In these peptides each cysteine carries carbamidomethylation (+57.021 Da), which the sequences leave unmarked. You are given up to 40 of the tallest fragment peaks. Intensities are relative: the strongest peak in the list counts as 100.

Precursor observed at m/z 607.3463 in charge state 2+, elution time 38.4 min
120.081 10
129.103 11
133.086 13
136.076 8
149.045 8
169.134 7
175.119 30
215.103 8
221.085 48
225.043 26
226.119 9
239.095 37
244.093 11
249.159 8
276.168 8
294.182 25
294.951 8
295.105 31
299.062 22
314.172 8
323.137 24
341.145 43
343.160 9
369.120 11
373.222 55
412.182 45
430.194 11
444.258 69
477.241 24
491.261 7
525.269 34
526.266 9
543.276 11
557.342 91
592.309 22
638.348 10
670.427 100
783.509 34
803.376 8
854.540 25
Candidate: ETQALILAPTR isolated at M+1 (confidence 90%)
PTMs: none
Elemental formula: C53H93N15O17
Share of listed intensity explained: 58%
Bonds covered: 8 of 10
Protein: Eukaryotic initiation factor 4A-III (EIF4A3, P38919)
Location: 106-116
Protein's organism: Homo sapiens
Observed mass: 1212.678 Da (M+1 peak)
Residues whose order the peaks leave open: E1-Q3
Marked peaks:
175.119 → y1
276.168 → y2
373.222 → y3
444.258 → y4
557.342 → y5
670.427 → y6
783.509 → y7
854.540 → y8
430.194 → b4
543.276 → b5
341.145 → b3-H2O
412.182 → b4-H2O
525.269 → b5-H2O
638.348 → b6-H2O

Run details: The sample was obtained from Homo sapiens. The digestion used trypsin. Fragmentation technique: HCD.